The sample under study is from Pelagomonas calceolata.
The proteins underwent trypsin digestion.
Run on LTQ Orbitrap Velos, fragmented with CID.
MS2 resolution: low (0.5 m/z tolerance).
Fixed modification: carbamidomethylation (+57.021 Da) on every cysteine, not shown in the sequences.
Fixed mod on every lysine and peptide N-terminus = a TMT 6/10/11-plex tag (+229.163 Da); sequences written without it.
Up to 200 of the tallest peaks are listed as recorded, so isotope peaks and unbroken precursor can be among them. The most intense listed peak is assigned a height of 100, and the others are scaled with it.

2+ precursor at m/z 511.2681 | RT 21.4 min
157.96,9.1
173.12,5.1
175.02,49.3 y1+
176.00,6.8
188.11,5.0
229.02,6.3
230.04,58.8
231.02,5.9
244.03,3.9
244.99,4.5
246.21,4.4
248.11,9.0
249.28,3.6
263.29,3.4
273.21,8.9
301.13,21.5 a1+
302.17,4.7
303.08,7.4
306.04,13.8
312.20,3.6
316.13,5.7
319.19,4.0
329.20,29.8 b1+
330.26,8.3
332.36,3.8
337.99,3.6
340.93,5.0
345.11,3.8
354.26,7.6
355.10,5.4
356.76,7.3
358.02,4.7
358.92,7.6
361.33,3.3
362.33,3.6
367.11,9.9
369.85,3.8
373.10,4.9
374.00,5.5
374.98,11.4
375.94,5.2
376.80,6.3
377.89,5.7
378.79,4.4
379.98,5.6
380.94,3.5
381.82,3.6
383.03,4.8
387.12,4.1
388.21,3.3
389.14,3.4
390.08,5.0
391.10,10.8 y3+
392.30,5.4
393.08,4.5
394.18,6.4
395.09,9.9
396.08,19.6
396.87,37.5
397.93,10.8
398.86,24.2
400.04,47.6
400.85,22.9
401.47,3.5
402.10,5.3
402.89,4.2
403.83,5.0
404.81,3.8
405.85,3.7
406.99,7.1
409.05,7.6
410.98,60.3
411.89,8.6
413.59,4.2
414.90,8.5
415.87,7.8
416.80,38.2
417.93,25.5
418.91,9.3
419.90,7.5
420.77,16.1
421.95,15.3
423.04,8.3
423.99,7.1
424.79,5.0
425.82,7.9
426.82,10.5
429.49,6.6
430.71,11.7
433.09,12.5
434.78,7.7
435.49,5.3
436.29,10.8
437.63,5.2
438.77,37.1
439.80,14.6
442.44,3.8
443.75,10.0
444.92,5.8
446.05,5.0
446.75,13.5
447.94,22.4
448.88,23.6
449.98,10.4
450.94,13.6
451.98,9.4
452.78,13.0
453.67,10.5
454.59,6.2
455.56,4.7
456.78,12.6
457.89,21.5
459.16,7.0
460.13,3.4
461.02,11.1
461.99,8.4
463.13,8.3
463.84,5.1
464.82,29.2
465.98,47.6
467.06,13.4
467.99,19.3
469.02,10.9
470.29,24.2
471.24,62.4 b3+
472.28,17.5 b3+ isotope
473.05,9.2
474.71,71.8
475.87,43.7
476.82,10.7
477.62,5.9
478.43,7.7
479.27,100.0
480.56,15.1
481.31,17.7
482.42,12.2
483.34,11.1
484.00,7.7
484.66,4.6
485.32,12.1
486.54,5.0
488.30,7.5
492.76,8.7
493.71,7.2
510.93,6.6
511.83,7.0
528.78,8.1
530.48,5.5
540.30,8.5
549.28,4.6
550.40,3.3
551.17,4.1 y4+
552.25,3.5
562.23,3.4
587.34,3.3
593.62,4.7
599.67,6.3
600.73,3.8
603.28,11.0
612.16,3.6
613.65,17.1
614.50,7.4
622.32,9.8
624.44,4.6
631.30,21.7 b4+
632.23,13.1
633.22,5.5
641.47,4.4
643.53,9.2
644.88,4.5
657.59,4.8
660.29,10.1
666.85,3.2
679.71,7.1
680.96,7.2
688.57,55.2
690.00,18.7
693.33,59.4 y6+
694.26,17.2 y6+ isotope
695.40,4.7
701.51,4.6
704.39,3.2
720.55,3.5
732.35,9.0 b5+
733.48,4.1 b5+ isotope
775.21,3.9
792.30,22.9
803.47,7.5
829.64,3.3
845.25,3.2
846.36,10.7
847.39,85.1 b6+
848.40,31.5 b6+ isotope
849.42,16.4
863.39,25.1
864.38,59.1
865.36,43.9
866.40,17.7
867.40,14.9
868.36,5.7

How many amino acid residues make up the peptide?
Peptide length = 7 residues.

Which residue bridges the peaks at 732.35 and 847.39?
gap=115.04; residue=aspartate (D); residue mass=115.03

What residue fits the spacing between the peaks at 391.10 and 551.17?
They sit 160.07 apart, and that matches cysteine (C) with carbamidomethylation (residue mass 160.03).

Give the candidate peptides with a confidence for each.
1. VAACTDR - probable